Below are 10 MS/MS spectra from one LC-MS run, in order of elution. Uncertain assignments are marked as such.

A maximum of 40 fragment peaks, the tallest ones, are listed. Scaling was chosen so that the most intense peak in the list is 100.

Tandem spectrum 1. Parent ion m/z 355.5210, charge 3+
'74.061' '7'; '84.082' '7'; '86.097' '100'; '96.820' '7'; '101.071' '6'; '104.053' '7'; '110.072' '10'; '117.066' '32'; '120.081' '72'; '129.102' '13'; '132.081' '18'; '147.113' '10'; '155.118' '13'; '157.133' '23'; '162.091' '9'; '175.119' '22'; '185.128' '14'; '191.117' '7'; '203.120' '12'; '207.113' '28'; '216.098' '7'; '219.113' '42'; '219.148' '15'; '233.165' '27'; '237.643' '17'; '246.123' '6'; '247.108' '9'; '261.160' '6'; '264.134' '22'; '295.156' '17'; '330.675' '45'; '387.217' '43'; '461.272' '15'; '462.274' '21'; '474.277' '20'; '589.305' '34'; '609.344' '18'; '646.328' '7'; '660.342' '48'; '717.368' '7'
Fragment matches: none made
Likeliest peptide: unassigned
Neutral mass: 1063.541 Da

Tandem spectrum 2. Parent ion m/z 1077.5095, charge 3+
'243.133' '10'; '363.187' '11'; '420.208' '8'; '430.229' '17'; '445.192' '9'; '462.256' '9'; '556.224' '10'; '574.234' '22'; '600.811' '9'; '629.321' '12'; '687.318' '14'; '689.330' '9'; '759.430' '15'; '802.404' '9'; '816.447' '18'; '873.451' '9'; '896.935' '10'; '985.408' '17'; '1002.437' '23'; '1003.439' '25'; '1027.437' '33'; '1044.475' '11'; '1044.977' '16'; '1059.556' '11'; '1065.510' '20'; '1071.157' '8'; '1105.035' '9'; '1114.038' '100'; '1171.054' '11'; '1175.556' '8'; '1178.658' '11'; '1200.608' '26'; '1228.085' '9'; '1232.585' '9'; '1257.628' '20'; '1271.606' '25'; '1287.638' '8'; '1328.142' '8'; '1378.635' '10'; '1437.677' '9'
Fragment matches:
| m/z | ion |
|---|---|
| 363.187 | y3 +SEK |
| 462.256 | y4 +V |
| 759.430 | y7 +PTV |
| 1200.608 | y11 |
| 600.811 | y11(2+) |
| 1287.638 | y12 +S |
| 243.133 | b2 +IE |
| 445.192 | b4 +DS |
| 574.234 | b5 +E |
| 687.318 | b6 +I |
| 1002.437 | b9 +SNN |
| 556.224 | b5-H2O |
| 985.408 | b9-NH3 |
| 1003.439 | b9+i |
Likeliest peptide: IEDSEISNNPRGSTKEDASPSEQPTVVSEK (possible)
Neutral mass: 3229.507 Da

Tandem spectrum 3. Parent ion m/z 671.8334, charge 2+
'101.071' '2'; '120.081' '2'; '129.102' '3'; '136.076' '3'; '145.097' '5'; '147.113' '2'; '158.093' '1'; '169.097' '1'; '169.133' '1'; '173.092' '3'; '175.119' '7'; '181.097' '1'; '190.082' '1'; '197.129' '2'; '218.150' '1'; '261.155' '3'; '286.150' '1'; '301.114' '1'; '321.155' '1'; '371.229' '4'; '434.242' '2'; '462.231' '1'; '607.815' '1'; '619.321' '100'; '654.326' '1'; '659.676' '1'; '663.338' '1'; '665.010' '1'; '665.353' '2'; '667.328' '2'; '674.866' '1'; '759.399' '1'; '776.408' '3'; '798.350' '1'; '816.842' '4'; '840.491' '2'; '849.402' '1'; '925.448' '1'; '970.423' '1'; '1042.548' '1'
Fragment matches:
| m/z | ion |
|---|---|
| 175.119 | y1 +R |
| 840.491 | y8 |
| 1042.548 | y10 +DS |
| 301.114 | b2 +(+57.02)-DQ |
| 158.093 | y1-NH3 |
| 101.071 | imm(Q) |
Likeliest peptide: (+57.02)-DQDSPTPLSAVR (unlikely)
Neutral mass: 1341.652 Da

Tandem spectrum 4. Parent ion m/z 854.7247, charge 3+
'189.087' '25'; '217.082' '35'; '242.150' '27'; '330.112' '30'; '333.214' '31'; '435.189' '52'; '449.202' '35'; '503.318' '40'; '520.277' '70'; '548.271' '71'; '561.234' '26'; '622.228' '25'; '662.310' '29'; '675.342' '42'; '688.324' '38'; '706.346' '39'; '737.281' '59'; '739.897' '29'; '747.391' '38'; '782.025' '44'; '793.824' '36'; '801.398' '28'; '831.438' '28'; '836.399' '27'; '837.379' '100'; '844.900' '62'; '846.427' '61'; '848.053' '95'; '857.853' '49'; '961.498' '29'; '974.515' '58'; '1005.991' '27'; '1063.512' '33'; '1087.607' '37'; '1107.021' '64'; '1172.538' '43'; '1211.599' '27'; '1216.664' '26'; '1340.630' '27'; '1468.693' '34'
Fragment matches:
| m/z | ion |
|---|---|
| 333.214 | y3 +SVK |
| 503.318 | y5 +GI |
| 747.391 | y7 +ED |
| 974.515 | y9 +QV |
| 1087.607 | y10 +L |
| 1005.991 | y19(2+) |
| 1063.512 | y20(2+) +D |
| 1107.021 | y21(2+) +S |
| 1172.538 | y22(2+) +M |
| 782.025 | y22(3+) |
| 217.082 | b2 +DT |
| 622.228 | b12(2+) |
| 737.281 | b14(2+) +TE |
| 793.824 | b15(2+) +L |
| 857.853 | b16(2+) +Q |
| 330.112 | b3-H2O |
| 189.087 | a2 |
| 848.053 | p-H2O(3+) |
| 242.150 | internal LQ |
Likeliest peptide: DTMSDSSHGSTHTELQVEDGISVK picked at isotope +2 (confident)
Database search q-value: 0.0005 | Neutral mass: 2561.152 Da (M+2 peak) | Order not fixed by the main ion series: D1-T2, S6-H12, T13-E14, E18-D19, G20-I21, S22-K24

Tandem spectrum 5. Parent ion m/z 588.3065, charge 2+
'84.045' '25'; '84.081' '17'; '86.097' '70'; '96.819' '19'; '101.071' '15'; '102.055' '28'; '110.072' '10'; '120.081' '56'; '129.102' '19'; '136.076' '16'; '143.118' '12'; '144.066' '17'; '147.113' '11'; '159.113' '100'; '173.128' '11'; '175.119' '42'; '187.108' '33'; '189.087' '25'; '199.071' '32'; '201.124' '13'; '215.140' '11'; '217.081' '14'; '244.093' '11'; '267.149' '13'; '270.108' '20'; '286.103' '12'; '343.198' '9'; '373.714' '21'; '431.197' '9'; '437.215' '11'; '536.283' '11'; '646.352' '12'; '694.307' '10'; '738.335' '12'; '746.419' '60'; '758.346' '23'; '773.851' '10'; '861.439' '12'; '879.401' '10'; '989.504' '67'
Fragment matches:
| m/z | ion |
|---|---|
| 175.119 | y1 +R |
| 437.215 | y3 +FD |
| 536.283 | y4 +V |
| 746.419 | y6 +PI |
| 373.714 | y6(2+) |
| 989.504 | y9 +GGQ(+0.98) |
| 187.108 | b2 +SV |
| 159.113 | a2 |
| 244.093 | internal GGQ(+0.98) |
| 86.097 | imm(L/I) |
| 120.081 | imm(F) |
Likeliest peptide: SVGGQ(+0.98)PIVFDR (probable)
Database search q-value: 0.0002 | Neutral mass: 1174.598 Da | Order not fixed by the main ion series: S1-V2, G3-Q5, P6-I7, F9-D10

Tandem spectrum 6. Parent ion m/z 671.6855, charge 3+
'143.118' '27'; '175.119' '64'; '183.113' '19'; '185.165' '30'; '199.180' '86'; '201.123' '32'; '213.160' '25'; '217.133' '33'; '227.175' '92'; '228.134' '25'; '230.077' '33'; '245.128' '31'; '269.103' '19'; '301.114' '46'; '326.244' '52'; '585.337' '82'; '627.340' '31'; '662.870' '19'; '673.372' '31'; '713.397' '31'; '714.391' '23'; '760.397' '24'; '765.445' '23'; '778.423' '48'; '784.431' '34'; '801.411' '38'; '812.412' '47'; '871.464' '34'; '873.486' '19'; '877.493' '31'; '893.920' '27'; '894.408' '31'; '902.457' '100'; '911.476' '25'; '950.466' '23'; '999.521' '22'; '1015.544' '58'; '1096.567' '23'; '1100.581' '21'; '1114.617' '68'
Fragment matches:
| m/z | ion |
|---|---|
| 175.119 | y1 +R |
| 585.337 | y5 |
| 713.397 | y6 +Q |
| 784.431 | y7 +A |
| 871.464 | y8 +S |
| 999.521 | y10 +GA |
| 627.340 | y18(3+) |
| 812.412 | b7 |
| 911.476 | b8 +V |
Likeliest peptide: MHPYVLAVTGASAQPLAER picked at isotope +2 (confident)
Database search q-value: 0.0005 | Neutral mass: 2012.035 Da (M+2 peak) | Order not fixed by the main ion series: H2-A7, G10-A11, P15-E18

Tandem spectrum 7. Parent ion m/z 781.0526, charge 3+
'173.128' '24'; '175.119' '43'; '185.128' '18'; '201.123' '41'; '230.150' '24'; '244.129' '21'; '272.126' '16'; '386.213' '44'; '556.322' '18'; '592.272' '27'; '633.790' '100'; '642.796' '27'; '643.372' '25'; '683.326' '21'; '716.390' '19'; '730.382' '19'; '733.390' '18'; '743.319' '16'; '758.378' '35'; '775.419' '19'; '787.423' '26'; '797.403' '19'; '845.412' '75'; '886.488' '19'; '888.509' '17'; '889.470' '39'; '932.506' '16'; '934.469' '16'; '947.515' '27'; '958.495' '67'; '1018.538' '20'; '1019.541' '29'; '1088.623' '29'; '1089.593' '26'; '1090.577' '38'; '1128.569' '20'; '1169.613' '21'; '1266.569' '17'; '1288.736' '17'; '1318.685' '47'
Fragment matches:
| m/z | ion |
|---|---|
| 175.119 | y1 +R |
| 386.213 | y3 +PN |
| 556.322 | y5 +GL |
| 758.378 | y7 +DS |
| 845.412 | y8 +S |
| 958.495 | y9 +L |
| 592.272 | b11(2+) |
| 642.796 | b12(2+) +T |
| 1266.569 | b12-H2O |
| 633.790 | b12-H2O(2+) |
| 683.326 | b13-H2O(2+) |
| 173.128 | internal TV-CO |
| 201.123 | internal TV |
Likeliest peptide: (+57.02)-FGGESHAPTLETVLSDSGLPNR (unlikely); alternatively FGGESH(+57.02)APTLETVLSDSGLPNR (unlikely)
Localization is not certain.
Neutral mass: 2340.136 Da

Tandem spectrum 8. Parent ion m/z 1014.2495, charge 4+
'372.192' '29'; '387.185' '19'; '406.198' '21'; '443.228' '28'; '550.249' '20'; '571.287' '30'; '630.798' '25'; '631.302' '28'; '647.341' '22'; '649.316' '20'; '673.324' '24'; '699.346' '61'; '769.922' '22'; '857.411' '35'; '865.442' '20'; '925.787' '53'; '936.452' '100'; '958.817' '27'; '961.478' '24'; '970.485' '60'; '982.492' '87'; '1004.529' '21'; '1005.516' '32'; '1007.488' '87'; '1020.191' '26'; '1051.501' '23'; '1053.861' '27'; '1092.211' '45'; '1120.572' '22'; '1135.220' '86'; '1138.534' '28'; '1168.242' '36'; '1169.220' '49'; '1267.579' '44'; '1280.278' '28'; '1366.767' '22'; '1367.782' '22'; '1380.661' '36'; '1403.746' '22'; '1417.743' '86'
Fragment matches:
| m/z | ion |
|---|---|
| 630.798 | y12(2+) |
| 857.411 | y16(2+) |
| 387.185 | b4 |
| 550.249 | b5 +Y |
| 649.316 | b6 +V |
| 1007.488 | b18(2+) |
| 1380.661 | y25-NH3(2+) |
| 631.302 | b6-H2O |
Likeliest peptide: LTGDYVEDTIAVAH(+15.99)NLREVIDLPQDAANRGEAESEAR (unlikely)
Neutral mass: 4052.969 Da

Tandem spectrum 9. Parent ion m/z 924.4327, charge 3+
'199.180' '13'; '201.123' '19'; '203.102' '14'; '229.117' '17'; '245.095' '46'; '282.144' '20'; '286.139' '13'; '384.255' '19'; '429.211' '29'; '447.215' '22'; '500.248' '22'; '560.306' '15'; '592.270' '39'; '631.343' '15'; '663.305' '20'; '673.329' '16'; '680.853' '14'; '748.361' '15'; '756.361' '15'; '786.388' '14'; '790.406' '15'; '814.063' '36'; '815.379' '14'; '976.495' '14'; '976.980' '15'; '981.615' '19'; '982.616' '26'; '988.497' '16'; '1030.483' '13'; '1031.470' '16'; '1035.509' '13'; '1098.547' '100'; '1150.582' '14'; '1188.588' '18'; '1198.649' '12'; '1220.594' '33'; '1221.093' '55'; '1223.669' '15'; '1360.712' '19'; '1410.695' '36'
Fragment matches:
| m/z | ion |
|---|---|
| 790.406 | y7 |
| 1150.582 | y10 +FNV |
| 1410.695 | y12 +PY |
| 976.495 | y17(2+) |
| 1098.547 | y19(2+) +PF |
| 1220.594 | y21(2+) +PM(+15.99) |
| 814.063 | y21(3+) |
| 1188.588 | y21-CH4SO(2+) |
| 1221.093 | y21(2+)+i |
Likeliest peptide: SDQPM(+15.99)PFSFGLHPYFNVSDLAQTR picked at isotope +1 (likely); alternatively SDQ(+0.98)PM(+15.99)PFSFGLHPYFNVSDLAQTR (unlikely)
The extra dalton could be deamidation or an isotope peak.
Neutral mass: 2770.276 Da (M+1 peak)

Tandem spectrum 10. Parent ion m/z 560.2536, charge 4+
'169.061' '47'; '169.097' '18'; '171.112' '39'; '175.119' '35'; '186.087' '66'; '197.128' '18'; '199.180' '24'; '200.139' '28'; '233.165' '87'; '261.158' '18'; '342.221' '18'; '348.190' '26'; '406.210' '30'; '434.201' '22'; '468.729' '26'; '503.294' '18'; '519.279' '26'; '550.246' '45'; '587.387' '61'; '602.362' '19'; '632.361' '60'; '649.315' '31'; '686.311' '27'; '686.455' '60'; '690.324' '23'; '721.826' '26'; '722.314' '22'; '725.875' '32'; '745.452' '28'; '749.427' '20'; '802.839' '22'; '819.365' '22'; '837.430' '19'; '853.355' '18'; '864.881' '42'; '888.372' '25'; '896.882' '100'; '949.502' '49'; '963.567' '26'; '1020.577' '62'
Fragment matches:
| m/z | ion |
|---|---|
| 261.158 | y2 +NK |
| 348.190 | y3 +S |
| 550.246 | y5 +SD |
| 649.315 | y6 +V |
| 434.201 | y8(2+) +AM(+15.99) |
| 802.839 | y15(2+) |
| 853.355 | y16(2+) +T |
| 896.882 | y17(2+) +S |
| 186.087 | b2 +GQ |
| 864.881 | y17-CH4SO(2+) |
| 888.372 | y17-NH3(2+) |
| 169.061 | b2-NH3 |
Likeliest peptide: GQFISTSEIDALAAM(+15.99)VSDSNK plus a calcium ion in place of two protons (+37.947 Da), site not determined (possible)
Neutral mass: 2236.985 Da

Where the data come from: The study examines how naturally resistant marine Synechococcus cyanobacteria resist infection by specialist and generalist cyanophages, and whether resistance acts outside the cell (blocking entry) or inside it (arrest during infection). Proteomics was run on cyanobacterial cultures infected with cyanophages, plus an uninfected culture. The proteins had been digested by trypsin. Instrument = Q Exactive; fragmentation = HCD.